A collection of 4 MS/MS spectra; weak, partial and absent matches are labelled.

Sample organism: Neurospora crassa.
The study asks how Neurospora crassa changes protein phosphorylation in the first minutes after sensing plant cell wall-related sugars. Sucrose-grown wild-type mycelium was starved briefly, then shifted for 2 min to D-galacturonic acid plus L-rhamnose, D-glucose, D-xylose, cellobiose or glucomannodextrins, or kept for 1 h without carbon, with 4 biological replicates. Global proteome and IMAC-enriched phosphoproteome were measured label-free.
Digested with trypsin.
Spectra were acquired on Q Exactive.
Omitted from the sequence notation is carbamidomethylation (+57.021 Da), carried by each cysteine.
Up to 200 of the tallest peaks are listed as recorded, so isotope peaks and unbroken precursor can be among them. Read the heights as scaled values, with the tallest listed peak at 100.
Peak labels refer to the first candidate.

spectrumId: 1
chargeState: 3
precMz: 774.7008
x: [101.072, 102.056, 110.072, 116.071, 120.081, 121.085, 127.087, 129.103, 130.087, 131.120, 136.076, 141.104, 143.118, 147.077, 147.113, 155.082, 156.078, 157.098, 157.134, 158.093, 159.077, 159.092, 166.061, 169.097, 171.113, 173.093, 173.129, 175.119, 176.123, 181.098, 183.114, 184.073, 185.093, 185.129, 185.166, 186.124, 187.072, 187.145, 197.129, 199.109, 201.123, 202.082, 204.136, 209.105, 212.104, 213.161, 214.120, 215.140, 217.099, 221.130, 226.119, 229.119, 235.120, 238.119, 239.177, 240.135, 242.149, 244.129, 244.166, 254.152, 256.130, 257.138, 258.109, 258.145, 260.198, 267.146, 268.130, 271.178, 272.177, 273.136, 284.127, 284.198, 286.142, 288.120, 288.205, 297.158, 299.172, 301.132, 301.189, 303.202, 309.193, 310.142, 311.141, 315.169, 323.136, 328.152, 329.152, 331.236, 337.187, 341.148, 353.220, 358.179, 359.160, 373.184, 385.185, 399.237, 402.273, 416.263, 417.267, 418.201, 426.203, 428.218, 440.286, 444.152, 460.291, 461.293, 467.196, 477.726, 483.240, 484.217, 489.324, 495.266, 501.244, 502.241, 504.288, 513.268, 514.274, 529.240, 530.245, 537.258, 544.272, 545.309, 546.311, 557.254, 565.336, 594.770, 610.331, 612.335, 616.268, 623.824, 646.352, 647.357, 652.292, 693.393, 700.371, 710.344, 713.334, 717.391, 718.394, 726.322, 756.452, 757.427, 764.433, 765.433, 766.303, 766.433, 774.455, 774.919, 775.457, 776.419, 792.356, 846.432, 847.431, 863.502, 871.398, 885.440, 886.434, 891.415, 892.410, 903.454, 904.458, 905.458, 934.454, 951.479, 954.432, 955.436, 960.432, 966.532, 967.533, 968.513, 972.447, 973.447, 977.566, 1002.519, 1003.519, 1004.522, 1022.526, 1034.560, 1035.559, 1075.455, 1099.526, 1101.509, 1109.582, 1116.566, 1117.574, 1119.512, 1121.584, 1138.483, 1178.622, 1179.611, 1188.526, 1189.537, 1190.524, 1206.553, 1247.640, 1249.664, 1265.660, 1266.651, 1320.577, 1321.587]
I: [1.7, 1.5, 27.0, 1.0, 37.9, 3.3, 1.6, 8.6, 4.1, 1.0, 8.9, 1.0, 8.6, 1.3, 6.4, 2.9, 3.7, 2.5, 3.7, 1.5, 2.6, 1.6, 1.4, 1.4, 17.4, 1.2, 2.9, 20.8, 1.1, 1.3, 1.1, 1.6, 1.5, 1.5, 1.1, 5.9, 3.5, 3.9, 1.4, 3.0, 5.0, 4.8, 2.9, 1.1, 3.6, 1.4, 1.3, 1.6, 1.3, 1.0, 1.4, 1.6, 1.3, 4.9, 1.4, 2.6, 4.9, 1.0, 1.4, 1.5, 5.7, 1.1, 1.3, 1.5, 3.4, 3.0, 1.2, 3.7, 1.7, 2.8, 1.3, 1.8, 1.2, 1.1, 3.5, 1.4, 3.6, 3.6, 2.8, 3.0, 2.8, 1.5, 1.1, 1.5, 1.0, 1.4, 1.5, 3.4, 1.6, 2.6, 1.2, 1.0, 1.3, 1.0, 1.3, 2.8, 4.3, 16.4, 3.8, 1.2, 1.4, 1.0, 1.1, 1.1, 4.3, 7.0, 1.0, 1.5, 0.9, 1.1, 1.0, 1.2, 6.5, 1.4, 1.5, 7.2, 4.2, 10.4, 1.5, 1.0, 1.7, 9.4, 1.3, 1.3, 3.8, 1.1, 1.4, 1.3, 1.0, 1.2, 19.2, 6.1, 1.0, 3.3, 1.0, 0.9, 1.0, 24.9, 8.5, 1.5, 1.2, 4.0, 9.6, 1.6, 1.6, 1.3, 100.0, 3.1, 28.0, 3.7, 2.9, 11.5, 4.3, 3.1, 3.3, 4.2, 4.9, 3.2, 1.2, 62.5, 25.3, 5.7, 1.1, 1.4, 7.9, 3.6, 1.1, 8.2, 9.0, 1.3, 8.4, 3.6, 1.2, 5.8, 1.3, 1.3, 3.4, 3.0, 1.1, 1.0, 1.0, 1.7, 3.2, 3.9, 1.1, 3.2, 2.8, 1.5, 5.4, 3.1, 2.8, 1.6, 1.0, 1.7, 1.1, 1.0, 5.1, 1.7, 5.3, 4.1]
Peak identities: 175.119 -> y1 +R, 288.205 -> y2 +L, 416.263 -> y4 +GA, 545.309 -> y5 +E, 646.352 -> y6 +T, 717.391 -> y7 +A, 846.432 -> y8 +E, 903.454 -> y9 +G, 1002.519 -> y10 +V, 1116.566 -> y11 +N, 229.119 -> b2 +LD, 529.240 -> b4 +YH, 713.334 -> b6 +PS, 871.398 -> b8 +TG, 972.447 -> b9 +T, 1119.512 -> b10 +F, 1206.553 -> b11 +S, 1320.577 -> b12 +N, 158.093 -> y1-17, 271.178 -> y2-17, 399.237 -> y4-17, 315.169 -> y6-17^2, 700.371 -> y7-17, 885.440 -> y9-18, 886.434 -> y9-17, 1099.526 -> y11-17, 954.432 -> b9-18, 477.726 -> b9-18^2, 1101.509 -> b10-18, 1188.526 -> b11-18, 594.770 -> b11-18^2, 652.292 -> b12-17^2, 201.123 -> a2, 501.244 -> a4, 129.103 -> internal-VG-28, 155.082 -> internal-AT-18, 157.098 -> internal-VG, 157.134 -> internal-AL-28, 159.077 -> internal-TG, 173.093 -> internal-AT, 184.073 -> internal-SN-18, 185.093 -> internal-PS, 185.129 -> internal-AL, 186.124 -> internal-NV-28, 187.072 -> internal-GE, 202.082 -> internal-SN, 214.120 -> internal-NV, 235.120 -> internal-HP, 242.149 -> internal-GAL, 258.109 -> internal-GEA, 268.130 -> internal-PST-18, 273.136 -> internal-YH-28, 286.142 -> internal-PST, 288.120 -> internal-TEG, 301.132 -> internal-YH, 102.056 -> imm. E, 110.072 -> imm. H, 120.081 -> imm. F, 136.076 -> imm. Y, 121.085 -> imm. F iso1, 176.123 -> y1 iso1, 417.267 -> y4 iso1, 530.245 -> b4 iso1, 546.311 -> y5 iso1, 647.357 -> y6 iso1, 718.394 -> y7 iso1, 847.431 -> y8 iso1, 904.458 -> y9 iso1, 905.458 -> y9 iso2, 955.436 -> b9-18 iso1, 973.447 -> b9 iso1, 1003.519 -> y10 iso1, 1004.522 -> y10 iso2, 1117.574 -> y11 iso1, 1189.537 -> b11-18 iso1, 1321.587 -> b12 iso1
Proposed sequence: LDYHPSTGTFSNVGEATEGALR (0.99)
Formula: C100H152N28O36
Monoisotopic mass: 2321.0924 Da
Precursor error: -5.1 ppm
Bonds covered: 16 of 21
Protein: Calcium-transporting ATPase (nca-1, Q1K909)
Observed mass: 2321.081 Da
Stretches of unproven order: L1-D2, Y3-H4, P5-S6, T7-G8, G19-A20

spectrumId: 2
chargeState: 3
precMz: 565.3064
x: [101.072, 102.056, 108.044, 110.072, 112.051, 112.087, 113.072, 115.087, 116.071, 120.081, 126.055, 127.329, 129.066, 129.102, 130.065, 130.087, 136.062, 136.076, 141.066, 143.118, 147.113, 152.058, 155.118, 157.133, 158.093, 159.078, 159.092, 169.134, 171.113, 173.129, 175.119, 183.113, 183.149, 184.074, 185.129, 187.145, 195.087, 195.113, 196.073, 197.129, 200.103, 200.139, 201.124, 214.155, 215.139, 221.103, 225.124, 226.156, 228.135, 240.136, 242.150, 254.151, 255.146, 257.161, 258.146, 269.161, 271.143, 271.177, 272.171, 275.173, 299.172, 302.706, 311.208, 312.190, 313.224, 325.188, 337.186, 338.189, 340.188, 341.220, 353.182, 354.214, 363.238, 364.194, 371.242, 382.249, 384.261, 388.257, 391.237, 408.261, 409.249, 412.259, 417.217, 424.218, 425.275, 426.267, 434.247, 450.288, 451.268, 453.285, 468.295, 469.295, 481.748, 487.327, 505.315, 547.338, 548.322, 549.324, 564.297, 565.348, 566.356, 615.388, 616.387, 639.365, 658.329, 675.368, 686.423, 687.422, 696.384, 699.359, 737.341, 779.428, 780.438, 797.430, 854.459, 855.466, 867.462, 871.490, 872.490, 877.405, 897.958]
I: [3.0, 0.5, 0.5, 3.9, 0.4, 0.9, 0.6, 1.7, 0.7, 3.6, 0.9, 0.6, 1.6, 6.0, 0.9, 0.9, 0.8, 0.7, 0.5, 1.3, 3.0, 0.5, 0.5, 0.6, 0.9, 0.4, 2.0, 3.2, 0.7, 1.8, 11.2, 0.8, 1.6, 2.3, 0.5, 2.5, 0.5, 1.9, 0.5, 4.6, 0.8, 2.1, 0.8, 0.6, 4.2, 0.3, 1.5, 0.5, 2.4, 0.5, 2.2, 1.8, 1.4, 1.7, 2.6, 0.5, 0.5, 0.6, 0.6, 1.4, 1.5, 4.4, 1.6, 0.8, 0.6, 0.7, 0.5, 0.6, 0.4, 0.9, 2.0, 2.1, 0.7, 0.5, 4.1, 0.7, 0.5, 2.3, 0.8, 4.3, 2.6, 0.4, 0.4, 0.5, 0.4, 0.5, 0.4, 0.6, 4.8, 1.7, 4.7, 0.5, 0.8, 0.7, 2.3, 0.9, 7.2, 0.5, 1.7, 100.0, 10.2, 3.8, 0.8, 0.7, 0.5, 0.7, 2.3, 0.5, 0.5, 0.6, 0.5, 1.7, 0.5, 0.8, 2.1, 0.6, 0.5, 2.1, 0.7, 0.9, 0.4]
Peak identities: 147.113 -> y1 +K, 275.173 -> y2 +Q, 388.257 -> y3 +L, 487.327 -> y4 +V, 615.388 -> y6 +GA, 686.423 -> y7 +A, 200.139 -> b2 +KA, 184.074 -> b3^2 +S[+79.9663], 737.341 -> b6 +IAW, 129.102 -> y1-18, 130.087 -> y1-17, 257.161 -> y2-18, 258.146 -> y2-17, 183.113 -> b2-17, 269.161 -> b3-98, 382.249 -> b4-98, 453.285 -> b5-98, 639.365 -> b6-98, 696.384 -> b7-98, 797.430 -> b8-98, 877.405 -> b8-18, 101.072 -> imm. Q, 159.092 -> imm. W, 616.387 -> y6 iso1, 687.422 -> y7 iso1
Proposed sequence: KAS[+79.9663]IAWGTLAGAVLQK (0.99)
Formula: C74H125N20O23P
Monoisotopic mass: 1692.8964 Da
Precursor error: +0.6 ppm
Bonds covered: 9 of 15
Protein: Involucrin repeat protein (NCU02793, V5IRA6)
Observed mass: 1692.897 Da
Stretches of unproven order: K1-A2, I4-W6, G7-L9, G11-A12

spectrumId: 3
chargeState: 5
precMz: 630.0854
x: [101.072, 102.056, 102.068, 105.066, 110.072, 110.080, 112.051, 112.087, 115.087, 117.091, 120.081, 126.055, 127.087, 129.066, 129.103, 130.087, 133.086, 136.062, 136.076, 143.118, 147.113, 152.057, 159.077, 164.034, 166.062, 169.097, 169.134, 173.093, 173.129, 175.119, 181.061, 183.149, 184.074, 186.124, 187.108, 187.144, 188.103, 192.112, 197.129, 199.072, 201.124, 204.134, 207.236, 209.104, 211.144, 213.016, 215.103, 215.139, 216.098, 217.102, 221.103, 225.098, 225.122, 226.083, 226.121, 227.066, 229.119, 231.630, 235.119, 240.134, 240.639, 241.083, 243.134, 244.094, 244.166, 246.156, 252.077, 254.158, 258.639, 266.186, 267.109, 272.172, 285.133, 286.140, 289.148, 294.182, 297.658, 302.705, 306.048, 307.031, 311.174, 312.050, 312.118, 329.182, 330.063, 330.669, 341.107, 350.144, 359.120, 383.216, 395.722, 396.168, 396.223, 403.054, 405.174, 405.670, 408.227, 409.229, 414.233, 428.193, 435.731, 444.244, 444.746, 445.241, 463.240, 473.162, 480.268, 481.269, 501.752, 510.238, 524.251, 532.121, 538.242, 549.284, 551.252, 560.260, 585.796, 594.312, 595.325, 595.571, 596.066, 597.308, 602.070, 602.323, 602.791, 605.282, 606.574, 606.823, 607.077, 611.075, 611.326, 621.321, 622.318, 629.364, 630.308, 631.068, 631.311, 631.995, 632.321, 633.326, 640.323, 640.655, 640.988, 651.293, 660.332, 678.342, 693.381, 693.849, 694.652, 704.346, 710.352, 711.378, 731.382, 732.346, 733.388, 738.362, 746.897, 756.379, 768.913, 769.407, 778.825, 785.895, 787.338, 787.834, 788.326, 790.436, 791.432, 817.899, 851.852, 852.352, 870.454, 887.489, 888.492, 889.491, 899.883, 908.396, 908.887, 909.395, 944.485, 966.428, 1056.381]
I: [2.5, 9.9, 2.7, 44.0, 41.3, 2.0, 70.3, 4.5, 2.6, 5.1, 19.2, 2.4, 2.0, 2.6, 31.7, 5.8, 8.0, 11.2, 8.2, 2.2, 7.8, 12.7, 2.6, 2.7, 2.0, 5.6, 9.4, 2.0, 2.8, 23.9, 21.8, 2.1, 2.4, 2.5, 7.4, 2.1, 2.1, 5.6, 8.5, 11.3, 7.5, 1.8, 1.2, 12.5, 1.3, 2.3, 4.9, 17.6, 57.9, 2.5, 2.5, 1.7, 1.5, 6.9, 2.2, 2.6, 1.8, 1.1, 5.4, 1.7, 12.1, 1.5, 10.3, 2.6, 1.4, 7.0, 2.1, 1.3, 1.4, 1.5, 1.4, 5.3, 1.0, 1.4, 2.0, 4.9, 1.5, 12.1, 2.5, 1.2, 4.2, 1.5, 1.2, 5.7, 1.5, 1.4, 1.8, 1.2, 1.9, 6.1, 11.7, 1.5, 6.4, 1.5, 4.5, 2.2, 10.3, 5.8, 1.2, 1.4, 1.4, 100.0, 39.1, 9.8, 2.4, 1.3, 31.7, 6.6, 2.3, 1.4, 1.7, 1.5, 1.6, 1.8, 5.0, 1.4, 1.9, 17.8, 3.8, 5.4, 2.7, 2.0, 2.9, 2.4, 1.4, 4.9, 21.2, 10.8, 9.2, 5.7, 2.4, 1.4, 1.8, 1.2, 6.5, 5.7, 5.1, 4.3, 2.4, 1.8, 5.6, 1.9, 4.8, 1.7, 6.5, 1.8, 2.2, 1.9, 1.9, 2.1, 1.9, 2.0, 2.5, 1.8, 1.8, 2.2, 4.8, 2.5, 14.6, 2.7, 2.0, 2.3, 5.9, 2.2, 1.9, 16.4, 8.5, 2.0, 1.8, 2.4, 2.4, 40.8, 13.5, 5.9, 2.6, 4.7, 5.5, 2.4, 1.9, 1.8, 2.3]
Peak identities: 175.119 -> y1 +R, 246.156 -> y2 +A, 383.216 -> y3 +H, 192.112 -> y3^2, 480.268 -> y4 +P, 240.639 -> y4^2, 594.312 -> y5 +N, 297.658 -> y5^2, 693.381 -> y6 +V, 790.436 -> y7 +P, 395.722 -> y7^2, 887.489 -> y8 +P, 444.244 -> y8^2, 597.308 -> y15^3, 216.098 -> b2 +SQ, 329.182 -> b3 +L, 463.240 -> y4-17, 289.148 -> y5-17^2, 870.454 -> y8-17, 435.731 -> y8-17^2, 611.326 -> y11-17^2, 199.072 -> b2-17, 311.174 -> b3-18, 188.103 -> a2, 169.134 -> internal-PV-28, 183.149 -> internal-IP-28, 187.144 -> internal-TI-28, 197.129 -> internal-PV, 209.104 -> internal-HA, 211.144 -> internal-IP, 215.139 -> internal-TI, 225.122 -> internal-LE-18, 226.083 -> internal-EN-18, 235.119 -> internal-PH, 243.134 -> internal-LE, 244.094 -> internal-EN, 267.109 -> internal-EH, 294.182 -> internal-PPV, 341.107 -> internal-END-18, 359.120 -> internal-END, 408.227 -> internal-PPVN, 473.162 -> internal-NDQD, 101.072 -> imm. Q, 102.056 -> imm. E, 110.072 -> imm. H, 112.087 -> imm. R-17, 136.076 -> imm. Y, 217.102 -> b2 iso1, 396.223 -> y7^2 iso1, 409.229 -> internal-PPVN iso1, 444.746 -> y8^2 iso1, 481.269 -> y4 iso1, 791.432 -> y7 iso1, 888.492 -> y8 iso1, 889.491 -> y8 iso2
Proposed sequence: SQLENDQDYS[+79.9663]PHREEHTIPPVNPHAR (0.70); or SQLENDQDY[+79.9663]SPHREEHTIPPVNPHAR (0.15); or SQLENDQDYSPHREEHT[+79.9663]IPPVNPHAR (0.05)
The site of the modification is ambiguous.
Protein: Myosin class II heavy chain (NCU09104, Q7SFP6)
Observed mass: 3145.391 Da

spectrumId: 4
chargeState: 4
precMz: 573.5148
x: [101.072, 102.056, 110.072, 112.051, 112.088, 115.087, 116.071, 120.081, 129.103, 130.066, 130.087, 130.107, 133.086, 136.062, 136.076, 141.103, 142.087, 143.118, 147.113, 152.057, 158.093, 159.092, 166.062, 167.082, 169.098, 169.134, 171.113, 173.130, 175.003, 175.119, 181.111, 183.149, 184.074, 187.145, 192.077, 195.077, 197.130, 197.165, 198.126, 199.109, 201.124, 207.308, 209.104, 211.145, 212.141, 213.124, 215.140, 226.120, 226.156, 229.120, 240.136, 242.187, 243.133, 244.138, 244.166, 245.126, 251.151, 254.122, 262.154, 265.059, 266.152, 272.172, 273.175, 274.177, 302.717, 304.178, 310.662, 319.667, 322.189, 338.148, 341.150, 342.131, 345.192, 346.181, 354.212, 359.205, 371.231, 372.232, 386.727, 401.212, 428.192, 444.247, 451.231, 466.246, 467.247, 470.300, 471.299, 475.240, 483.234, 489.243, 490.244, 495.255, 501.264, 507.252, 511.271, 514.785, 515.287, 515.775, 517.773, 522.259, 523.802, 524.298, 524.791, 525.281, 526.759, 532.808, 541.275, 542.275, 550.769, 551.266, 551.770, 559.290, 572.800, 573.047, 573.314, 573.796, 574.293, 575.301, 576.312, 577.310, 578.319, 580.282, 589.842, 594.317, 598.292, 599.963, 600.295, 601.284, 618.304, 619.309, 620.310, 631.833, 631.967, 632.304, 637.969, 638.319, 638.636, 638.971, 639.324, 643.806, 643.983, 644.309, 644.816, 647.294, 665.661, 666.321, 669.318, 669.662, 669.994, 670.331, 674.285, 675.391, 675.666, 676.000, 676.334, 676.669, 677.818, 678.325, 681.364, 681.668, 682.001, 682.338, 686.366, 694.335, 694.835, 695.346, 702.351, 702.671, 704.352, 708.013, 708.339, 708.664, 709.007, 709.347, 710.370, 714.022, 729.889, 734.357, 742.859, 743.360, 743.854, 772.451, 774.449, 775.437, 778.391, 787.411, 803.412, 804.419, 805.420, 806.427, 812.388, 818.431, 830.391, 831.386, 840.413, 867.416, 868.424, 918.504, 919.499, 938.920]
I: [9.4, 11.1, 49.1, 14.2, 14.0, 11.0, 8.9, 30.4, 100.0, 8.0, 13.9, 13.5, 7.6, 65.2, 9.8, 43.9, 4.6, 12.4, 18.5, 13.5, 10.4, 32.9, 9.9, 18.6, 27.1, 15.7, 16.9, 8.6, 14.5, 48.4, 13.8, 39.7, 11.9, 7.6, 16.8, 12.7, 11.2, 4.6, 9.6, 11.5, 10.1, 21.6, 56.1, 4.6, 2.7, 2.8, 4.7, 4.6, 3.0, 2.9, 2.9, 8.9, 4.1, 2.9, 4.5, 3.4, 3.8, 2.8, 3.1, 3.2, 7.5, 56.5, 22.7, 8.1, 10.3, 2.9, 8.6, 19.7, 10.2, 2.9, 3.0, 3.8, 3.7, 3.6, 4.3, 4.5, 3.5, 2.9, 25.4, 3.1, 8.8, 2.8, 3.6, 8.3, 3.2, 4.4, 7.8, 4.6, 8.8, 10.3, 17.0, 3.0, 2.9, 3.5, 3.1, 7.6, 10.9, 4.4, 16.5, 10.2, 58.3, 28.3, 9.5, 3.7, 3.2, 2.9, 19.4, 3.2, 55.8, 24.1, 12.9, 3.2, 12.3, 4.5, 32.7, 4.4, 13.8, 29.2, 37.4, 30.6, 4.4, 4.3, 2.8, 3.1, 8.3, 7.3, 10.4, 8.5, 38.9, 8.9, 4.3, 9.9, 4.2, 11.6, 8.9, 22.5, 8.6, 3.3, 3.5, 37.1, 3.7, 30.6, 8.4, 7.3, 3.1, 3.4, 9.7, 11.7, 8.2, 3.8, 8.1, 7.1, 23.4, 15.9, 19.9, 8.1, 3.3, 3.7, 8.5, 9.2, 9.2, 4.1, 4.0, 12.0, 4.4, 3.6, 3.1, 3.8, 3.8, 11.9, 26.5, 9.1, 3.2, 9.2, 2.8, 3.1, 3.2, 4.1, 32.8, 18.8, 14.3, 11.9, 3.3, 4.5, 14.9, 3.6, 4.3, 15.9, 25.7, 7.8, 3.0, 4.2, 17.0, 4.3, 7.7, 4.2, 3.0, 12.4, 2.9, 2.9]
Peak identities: 175.119 -> y1 +R, 262.154 -> y2 +S, 490.244 -> y4 +PM, 618.304 -> y5 +Q, 830.391 -> y7 +PD, 522.259 -> y9^2 +GR, 550.769 -> y10^2 +G, 643.806 -> y11^2 +W, 694.335 -> y12^2 +T, 742.859 -> y13^2 +P, 169.098 -> b2 +AP, 601.284 -> b16^3, 158.093 -> y1-17, 245.126 -> y2-17, 600.295 -> y5-18, 812.388 -> y7-18, 734.357 -> y13-17^2, 938.920 -> y16-18^2, 141.103 -> a2, 101.072 -> imm. Q, 112.088 -> imm. R-17, 159.092 -> imm. W, 551.266 -> y10^2 iso1, 551.770 -> y10^2 iso2, 619.309 -> y5 iso1, 620.310 -> y5 iso2, 644.309 -> y11^2 iso1, 644.816 -> y11^2 iso2, 694.835 -> y12^2 iso1, 743.360 -> y13^2 iso1
Proposed sequence: APIDRSS[+79.9663]PTWGGRPDQPMSR (0.85); or APIDRS[+79.9663]SPTWGGRPDQPMSR (0.15)
The site of the modification is ambiguous.
Formula: C93H148N31O33PS
Monoisotopic mass: 2290.0314 Da
Precursor error: -0.6 ppm
Bonds covered: 11 of 19
Protein: Trehalose phosphate synthase (NCU00793, Q7SFT8)
Observed mass: 2290.030 Da
Stretches of unproven order: A1-P2, I3-S7, G12-R13, P14-D15, P17-M18